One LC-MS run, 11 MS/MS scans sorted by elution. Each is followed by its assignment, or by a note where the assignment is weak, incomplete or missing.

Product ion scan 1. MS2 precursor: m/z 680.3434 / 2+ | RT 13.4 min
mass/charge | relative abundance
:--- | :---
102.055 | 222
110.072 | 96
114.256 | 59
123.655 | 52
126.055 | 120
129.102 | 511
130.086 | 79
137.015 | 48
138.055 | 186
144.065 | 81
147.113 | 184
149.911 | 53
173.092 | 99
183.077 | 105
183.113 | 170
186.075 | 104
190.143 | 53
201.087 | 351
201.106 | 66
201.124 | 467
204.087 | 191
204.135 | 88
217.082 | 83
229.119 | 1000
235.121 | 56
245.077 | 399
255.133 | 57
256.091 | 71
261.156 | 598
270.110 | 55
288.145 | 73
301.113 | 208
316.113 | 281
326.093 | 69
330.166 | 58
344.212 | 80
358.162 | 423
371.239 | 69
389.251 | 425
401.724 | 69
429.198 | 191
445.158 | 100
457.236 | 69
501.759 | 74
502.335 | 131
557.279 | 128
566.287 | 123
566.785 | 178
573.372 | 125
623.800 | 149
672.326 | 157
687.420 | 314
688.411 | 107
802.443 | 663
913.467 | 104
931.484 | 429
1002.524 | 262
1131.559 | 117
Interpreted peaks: 147.113 y1 | 204.135 y2 | 261.156 y3 | 389.251 y4 | 502.335 y5 | 573.372 y6 | 687.420 y7 | 344.212 y7(2+) | 802.443 y8 | 401.724 y8(2+) | 931.484 y9 | 1002.524 y10 | 1131.559 y11 | 566.287 y11(2+) | 623.800 y12(2+) | 229.119 b2 | 358.162 b3 | 429.198 b4 | 129.102 y1-H2O | 130.086 y1-NH3 | 371.239 y4-H2O | 913.467 y9-H2O | 457.236 y9-H2O(2+) | 557.279 y11-H2O(2+) | 201.124 a2 | 330.166 a3 | 173.092 internal EA-CO | 183.077 internal EA-H2O | 201.087 internal EA | 217.082 internal DE-CO | 245.077 internal DE | 301.113 internal N[Deamidated]NA | 316.113 internal DEA | 445.158 internal DEAE | 102.055 E immonium
Shortlist:
* LDEAEN[Deamidated]NALKGGK (90%)
* LDEAENN[Deamidated]ALKGGK (10%)
The site of the modification is ambiguous.
Formula: C56H94N16O23
Intensity explained: 80%
Stretches of unproven order: none

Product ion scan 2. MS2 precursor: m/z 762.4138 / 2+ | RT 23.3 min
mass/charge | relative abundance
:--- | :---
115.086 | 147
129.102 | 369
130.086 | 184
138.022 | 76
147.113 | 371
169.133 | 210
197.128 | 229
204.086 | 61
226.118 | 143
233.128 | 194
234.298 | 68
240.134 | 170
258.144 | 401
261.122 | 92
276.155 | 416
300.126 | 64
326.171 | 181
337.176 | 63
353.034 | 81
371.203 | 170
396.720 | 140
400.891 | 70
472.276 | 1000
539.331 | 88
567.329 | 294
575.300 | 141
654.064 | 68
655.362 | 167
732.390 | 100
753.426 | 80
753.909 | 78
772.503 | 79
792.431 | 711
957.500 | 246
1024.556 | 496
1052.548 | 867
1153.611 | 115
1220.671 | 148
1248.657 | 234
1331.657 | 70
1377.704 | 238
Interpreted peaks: 147.113 y1 | 276.155 y2 | 472.276 y4 | 732.390 y6 | 957.500 y8 | 1153.611 y10 | 655.362 y11(2+) | 371.203 b3 | 567.329 b5 | 792.431 b7 | 396.720 b7(2+) | 1052.548 b9 | 575.300 b10(2+) | 1248.657 b11 | 1377.704 b12 | 129.102 y1-H2O | 130.086 y1-NH3 | 258.144 y2-H2O | 539.331 a5 | 1024.556 a9 | 1220.671 a11 | 753.909 p-NH3(2+) | 169.133 internal PV-CO | 197.128 internal PV | 226.118 internal PQ | 233.128 internal PY-CO | 261.122 internal PY | 326.171 internal PVE
Shortlist:
* VDRPVPQPYPVEK (99%)
Formula: C70H110N18O20
Intensity explained: 88%
Stretches of unproven order: V1-D2, P4-V5, P6-Q7, P8-Y9

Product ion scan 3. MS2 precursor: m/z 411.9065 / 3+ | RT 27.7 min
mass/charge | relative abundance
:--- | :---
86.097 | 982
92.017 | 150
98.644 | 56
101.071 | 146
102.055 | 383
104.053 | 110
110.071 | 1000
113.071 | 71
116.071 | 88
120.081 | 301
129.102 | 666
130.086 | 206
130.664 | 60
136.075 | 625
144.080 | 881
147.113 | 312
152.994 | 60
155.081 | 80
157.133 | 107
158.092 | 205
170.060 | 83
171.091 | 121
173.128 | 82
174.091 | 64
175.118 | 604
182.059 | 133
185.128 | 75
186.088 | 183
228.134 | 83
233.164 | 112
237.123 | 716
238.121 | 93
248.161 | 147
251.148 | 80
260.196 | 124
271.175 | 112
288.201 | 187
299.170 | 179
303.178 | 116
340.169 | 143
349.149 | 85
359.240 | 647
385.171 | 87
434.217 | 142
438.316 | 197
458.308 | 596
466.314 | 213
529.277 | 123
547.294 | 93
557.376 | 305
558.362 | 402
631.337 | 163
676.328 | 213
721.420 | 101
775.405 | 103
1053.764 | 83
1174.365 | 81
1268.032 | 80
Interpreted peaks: 175.118 y1 | 288.201 y2 | 359.240 y3 | 458.308 y4 | 557.376 y5 | 547.294 b5 | 676.328 b6 | 775.405 b7 | 158.092 y1-NH3 | 271.175 y2-NH3 | 529.277 b5-H2O | 385.171 internal GPTE | 86.097 L/I immonium | 102.055 E immonium | 136.075 Y immonium
Shortlist:
* KYGPTEVVAIR at M+1 (99%)
Formula: C56H93N15O16
Intensity explained: 39%
Stretches of unproven order: K1-T5

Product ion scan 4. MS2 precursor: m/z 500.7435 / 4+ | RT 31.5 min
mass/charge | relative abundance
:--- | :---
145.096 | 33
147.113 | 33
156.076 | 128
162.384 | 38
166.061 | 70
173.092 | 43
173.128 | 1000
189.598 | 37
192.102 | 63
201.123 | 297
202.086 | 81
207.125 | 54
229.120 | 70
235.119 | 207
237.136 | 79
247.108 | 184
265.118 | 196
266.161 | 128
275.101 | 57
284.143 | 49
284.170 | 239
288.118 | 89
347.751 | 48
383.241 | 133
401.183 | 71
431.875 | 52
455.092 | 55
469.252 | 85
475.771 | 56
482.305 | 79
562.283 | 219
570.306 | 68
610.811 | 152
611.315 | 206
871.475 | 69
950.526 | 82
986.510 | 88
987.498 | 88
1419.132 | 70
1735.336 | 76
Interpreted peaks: 147.113 y1 | 284.170 y2 | 383.241 y3 | 482.305 y4 | 871.475 y8 | 986.510 y9 | 562.283 y10(2+) | 610.811 y11(2+) | 201.123 b2 | 266.161 y2-H2O | 173.128 a2 | 145.096 internal TA-CO | 173.092 internal TA | 207.125 internal PH-CO | 229.120 internal VE | 235.119 internal PH | 237.136 internal VH | 247.108 internal YT-H2O | 265.118 internal YT | 288.118 internal TAD | 611.315 y11(2+)+i
Shortlist:
* TVEYTADPHN[Deamidated]GFNAVVHK (98%)
Formula: C89H130N24O29
Intensity explained: 74%
Stretches of unproven order: T1-V2, E3-D7, G11-A14

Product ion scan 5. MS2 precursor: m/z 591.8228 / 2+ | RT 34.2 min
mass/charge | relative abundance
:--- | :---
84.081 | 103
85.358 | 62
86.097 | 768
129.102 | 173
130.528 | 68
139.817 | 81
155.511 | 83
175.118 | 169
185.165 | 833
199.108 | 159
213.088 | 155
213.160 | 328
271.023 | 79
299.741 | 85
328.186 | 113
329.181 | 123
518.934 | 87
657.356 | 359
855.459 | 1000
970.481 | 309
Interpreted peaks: 175.118 y1 | 657.356 y5 | 329.181 y5(2+) | 855.459 y7 | 970.481 y8 | 213.160 b2 | 328.186 b3 | 185.165 a2 | 199.108 internal PT | 213.088 internal DP | 86.097 L/I immonium
Shortlist:
* LVDPTPE[Methyl]IER (20%)
* LVDPTPEIE[Methyl]R (20%)
The site of the modification is ambiguous.

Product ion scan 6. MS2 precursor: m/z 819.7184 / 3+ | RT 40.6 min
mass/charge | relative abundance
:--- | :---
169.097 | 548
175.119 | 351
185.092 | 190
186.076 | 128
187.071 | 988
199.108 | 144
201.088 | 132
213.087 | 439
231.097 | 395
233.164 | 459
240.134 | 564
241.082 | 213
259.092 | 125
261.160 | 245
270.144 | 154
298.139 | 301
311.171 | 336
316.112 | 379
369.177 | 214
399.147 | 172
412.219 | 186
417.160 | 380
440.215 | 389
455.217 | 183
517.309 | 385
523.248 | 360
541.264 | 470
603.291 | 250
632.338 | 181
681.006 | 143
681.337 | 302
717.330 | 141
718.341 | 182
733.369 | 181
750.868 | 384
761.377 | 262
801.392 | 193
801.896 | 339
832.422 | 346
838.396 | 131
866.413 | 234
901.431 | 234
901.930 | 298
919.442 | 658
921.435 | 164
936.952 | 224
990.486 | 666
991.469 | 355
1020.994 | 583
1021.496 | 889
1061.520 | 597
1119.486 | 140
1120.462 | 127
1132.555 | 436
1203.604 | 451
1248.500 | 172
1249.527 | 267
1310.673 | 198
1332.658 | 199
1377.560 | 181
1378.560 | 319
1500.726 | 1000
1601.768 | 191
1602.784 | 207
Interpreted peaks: 175.119 y1 | 517.309 y4 | 632.338 y5 | 761.377 y6 | 832.422 y7 | 919.442 y8 | 990.486 y9 | 1061.520 y10 | 1132.555 y11 | 1203.604 y12 | 1500.726 y15 | 750.868 y15(2+) | 1601.768 y16 | 801.392 y16(2+) | 901.431 y18(2+) | 936.952 y19(2+) | 1020.994 y21(2+) | 187.071 b2 | 316.112 b3 | 417.160 b4 | 399.147 b4-H2O | 169.097 internal PA | 199.108 internal TP | 201.088 internal AE | 213.087 internal ET-H2O | 231.097 internal ET | 240.134 internal PAA | 241.082 internal EE-H2O | 259.092 internal EE | 270.144 internal TPA | 298.139 internal PAE | 311.171 internal PAAA | 369.177 internal PAEA | 440.215 internal PAAAE | 541.264 internal PAAAET | 801.896 y16(2+)+i | 901.930 y18(2+)+i | 1021.496 y21(2+)+i | 1602.784 y16+i
Shortlist:
* GEETPAAAETPAEAAAASAEDE[Methyl]AKR (80%)
* GEETPAAAETPAEAAAASAEDEAK[Methyl]R (5%)
The site of the modification is ambiguous.

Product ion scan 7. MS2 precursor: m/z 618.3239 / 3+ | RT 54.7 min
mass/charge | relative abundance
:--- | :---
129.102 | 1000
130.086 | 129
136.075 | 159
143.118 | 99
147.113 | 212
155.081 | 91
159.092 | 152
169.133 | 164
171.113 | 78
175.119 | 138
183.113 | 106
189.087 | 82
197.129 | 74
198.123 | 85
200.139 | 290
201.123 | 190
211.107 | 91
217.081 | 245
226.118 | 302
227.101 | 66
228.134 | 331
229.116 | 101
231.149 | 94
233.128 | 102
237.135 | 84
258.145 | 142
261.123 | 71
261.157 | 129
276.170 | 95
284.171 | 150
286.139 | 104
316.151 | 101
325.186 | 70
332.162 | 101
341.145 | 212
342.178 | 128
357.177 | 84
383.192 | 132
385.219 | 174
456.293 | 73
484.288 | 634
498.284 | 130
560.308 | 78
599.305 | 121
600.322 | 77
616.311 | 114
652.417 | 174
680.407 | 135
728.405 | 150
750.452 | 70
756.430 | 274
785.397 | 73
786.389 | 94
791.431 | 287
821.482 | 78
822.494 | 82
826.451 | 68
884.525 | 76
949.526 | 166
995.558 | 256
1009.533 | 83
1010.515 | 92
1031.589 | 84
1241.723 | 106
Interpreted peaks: 147.113 y1 | 284.171 y2 | 599.305 y5 | 785.397 y6 | 228.134 b2 | 342.178 b3 | 129.102 y1-H2O | 130.086 y1-NH3 | 211.107 b2-NH3 | 200.139 a2 | 159.092 W immonium
Shortlist:
* LNNIGLSN[Deamidated]GLAWSLDHK (80%)

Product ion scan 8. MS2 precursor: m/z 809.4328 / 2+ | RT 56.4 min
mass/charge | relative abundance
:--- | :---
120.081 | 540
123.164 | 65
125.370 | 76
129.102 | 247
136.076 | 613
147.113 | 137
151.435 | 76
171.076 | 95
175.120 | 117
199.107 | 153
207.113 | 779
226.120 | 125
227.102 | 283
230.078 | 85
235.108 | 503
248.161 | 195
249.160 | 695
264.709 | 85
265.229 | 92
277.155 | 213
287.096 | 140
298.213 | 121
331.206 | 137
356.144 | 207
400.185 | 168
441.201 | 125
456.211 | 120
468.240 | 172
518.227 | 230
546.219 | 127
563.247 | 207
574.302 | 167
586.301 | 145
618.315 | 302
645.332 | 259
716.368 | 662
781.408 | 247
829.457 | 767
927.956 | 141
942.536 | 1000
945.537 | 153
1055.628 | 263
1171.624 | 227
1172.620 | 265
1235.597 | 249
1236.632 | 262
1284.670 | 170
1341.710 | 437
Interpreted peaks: 175.120 y1 | 331.206 y3 | 574.302 y5 | 645.332 y6 | 716.368 y7 | 829.457 y8 | 942.536 y9 | 1055.628 y10 | 1284.670 y12 | 1341.710 y13 | 277.155 b2 | 563.247 b5 | 546.219 b5-NH3 | 249.160 a2 | 230.078 internal N[Deamidated]N | 287.096 internal GN[Deamidated]N | 298.213 internal ILA | 400.185 internal GN[Deamidated]NI | 136.076 Y immonium
Shortlist:
* LYGN[Deamidated]NIILAANEVGR (55%)
* LYGNN[Deamidated]IILAANEVGR (40%)
The site of the modification is ambiguous.

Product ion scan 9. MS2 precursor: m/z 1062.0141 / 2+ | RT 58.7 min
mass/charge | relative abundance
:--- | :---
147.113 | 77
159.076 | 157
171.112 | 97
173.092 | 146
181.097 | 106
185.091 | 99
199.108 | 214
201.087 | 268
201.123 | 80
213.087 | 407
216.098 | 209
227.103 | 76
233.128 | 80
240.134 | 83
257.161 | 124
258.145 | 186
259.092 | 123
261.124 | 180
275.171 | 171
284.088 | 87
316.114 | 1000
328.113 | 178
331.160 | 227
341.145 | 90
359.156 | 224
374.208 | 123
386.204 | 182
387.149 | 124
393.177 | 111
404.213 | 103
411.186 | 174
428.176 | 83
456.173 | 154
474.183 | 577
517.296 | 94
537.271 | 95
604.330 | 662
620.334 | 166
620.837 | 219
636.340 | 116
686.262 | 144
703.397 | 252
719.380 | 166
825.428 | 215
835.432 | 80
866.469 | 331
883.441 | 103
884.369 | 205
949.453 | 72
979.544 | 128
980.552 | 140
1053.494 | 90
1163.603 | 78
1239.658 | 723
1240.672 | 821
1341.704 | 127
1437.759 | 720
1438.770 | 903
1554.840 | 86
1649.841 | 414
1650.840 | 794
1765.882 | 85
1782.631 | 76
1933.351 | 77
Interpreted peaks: 147.113 y1 | 275.171 y2 | 404.213 y3 | 517.296 y4 | 604.330 y5 | 703.397 y6 | 866.469 y7 | 979.544 y8 | 1239.658 y10 | 620.334 y10(2+) | 1437.759 y12 | 719.380 y12(2+) | 1649.841 y14 | 825.428 y14(2+) | 159.076 b2 | 216.098 b3 | 359.156 b4 | 474.183 b5 | 686.262 b7 | 884.369 b9 | 257.161 y2-H2O | 258.145 y2-NH3 | 386.204 y3-H2O | 341.145 b4-H2O | 456.173 b5-H2O | 331.160 a4 | 1053.494 p-NH3(2+) | 171.112 internal PT-CO | 173.092 internal GE[Methyl]-CO | 181.097 internal PT-H2O | 185.091 internal DP-CO | 199.108 internal PT | 201.087 internal GE[Methyl] | 201.123 internal SL | 213.087 internal DP | 233.128 internal PY-CO | 259.092 internal E[Methyl]D | 261.124 internal PY | 316.114 internal GE[Methyl]D | 328.113 internal DPD | 374.208 internal PYL | 387.149 internal AGE[Methyl]D | 411.186 internal PDPT | 537.271 internal PYLY | 636.340 internal PYLYV | 620.837 y10(2+)+i | 980.552 y8+i | 1240.672 y10+i | 1438.770 y12+i | 1650.840 y14+i
Shortlist:
* SAGE[Methyl]DPDPTPYLYVSLEQK (90%)
Formula: C95H143N21O34
Intensity explained: 92%
Stretches of unproven order: S1-A2, P6-D7, P8-T9, P10-Y11

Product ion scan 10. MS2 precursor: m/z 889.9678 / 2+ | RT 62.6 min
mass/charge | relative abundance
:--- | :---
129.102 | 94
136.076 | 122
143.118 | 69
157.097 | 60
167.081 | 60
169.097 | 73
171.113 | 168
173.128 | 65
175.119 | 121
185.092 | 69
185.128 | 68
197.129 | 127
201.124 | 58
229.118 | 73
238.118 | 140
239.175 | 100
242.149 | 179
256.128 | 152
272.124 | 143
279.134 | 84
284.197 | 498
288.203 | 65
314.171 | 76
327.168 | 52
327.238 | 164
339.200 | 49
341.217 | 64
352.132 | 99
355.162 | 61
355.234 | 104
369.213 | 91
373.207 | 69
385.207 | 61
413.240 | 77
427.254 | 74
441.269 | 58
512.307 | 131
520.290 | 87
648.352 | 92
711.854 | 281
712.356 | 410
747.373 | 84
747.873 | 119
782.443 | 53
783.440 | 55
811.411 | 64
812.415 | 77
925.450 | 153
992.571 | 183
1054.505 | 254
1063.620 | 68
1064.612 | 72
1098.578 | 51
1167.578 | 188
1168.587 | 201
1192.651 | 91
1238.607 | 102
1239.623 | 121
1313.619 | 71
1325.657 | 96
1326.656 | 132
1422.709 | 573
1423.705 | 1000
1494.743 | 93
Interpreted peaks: 175.119 y1 | 288.203 y2 | 520.290 y4 | 648.352 y5 | 811.411 y6 | 925.450 y7 | 1054.505 y8 | 1167.578 y9 | 1238.607 y10 | 1325.657 y11 | 1422.709 y12 | 711.854 y12(2+) | 747.373 y13(2+) | 171.113 b2 | 284.197 b3 | 355.234 b4 | 143.118 a2 | 327.238 a4 | 238.118 internal APS-H2O | 242.149 internal GLA | 256.128 internal APS | 314.171 internal ALE | 327.168 internal APSA | 339.200 internal GLAP | 369.213 internal LAPS | 136.076 Y immonium | 712.356 y12(2+)+i | 747.873 y13(2+)+i | 812.415 y6+i | 1168.587 y9+i | 1326.656 y11+i | 1423.705 y12+i
Shortlist:
* LGLAPSALENYQTMLR at M+2 (90%)
Formula: C78H129N21O24S
Intensity explained: 69%
Stretches of unproven order: L1-G2, T13-M14

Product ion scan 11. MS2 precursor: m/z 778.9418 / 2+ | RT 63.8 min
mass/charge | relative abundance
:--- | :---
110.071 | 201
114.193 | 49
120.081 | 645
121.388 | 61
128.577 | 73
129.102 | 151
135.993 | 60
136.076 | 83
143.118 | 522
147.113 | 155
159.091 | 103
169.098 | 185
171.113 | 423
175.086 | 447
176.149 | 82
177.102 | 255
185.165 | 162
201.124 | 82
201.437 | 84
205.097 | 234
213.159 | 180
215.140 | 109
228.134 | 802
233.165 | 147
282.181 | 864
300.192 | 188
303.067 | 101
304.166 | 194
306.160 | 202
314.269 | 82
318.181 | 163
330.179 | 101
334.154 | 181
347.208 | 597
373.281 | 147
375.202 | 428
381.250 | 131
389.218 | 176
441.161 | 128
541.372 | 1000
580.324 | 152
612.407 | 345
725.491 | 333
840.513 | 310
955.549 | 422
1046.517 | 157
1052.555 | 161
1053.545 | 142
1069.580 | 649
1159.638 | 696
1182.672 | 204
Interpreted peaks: 147.113 y1 | 373.281 y3 | 541.372 y5 | 612.407 y6 | 725.491 y7 | 840.513 y8 | 955.549 y9 | 1069.580 y10 | 1182.672 y11 | 171.113 b2 | 228.134 b3 | 375.202 b4 | 129.102 y1-H2O | 1052.555 y10-NH3 | 143.118 a2 | 347.208 a4 | 169.098 internal AP | 177.102 internal GF-CO | 205.097 internal GF | 282.181 internal IAP | 304.166 internal VGF | 318.181 internal GFI | 120.081 F immonium
Shortlist:
* AVGFINN[Deamidated]DIAPALLK (98%)
Formula: C72H117N17O21
Intensity explained: 68%
Stretches of unproven order: A1-V2, P11-A12

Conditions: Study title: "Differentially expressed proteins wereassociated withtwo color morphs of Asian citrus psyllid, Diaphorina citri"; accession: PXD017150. The specimen is from Diaphorina citri. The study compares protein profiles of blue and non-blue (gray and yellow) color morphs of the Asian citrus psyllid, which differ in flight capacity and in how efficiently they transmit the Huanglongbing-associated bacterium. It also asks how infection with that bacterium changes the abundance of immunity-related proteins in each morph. Enzyme used for proteolysis: trypsin. Acquisition instrument: Q Exactive.